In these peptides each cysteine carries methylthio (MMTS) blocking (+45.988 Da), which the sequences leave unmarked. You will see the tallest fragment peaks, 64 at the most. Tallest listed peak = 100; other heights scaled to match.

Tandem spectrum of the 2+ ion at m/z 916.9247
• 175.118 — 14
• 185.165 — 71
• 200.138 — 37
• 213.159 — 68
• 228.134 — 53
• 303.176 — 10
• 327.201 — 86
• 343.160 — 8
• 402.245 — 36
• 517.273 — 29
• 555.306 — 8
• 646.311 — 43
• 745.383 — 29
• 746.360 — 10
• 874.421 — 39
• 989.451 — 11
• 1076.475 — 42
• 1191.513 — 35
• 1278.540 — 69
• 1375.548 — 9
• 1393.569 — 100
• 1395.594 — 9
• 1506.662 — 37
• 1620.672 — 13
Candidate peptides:
- VLNLDSDSDEVEDVQR (0.99)
Formula: C74H121N21O33; Precursor mass error: -4.8 ppm; Explained intensity: 98%; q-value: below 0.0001; Organism: Saccharomyces cerevisiae
Matched peaks: y1 (175.118), y2 (303.176), y3 (402.245), y4 (517.273), y5 (646.311), y6 (745.383), y7 (874.421), y8 (989.451), y9 (1076.475), y10 (1191.513), y11 (1278.540), y12 (1393.569), y13 (1506.662), y14 (1620.672), b2 (213.159), b3 (327.201), b5 (555.306), y12-H2O (1375.548), a2 (185.165), internal LN-CO (200.138), internal LN (228.134), internal NLD (343.160)

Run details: The specimen is from Saccharomyces cerevisiae. Sample conditions: material: whole cell lysate, affinity pulldown eluate; medium: YPD; time: mid-exponential phase. Peptides were produced with trypsin as the protease. The data come from Q Exactive.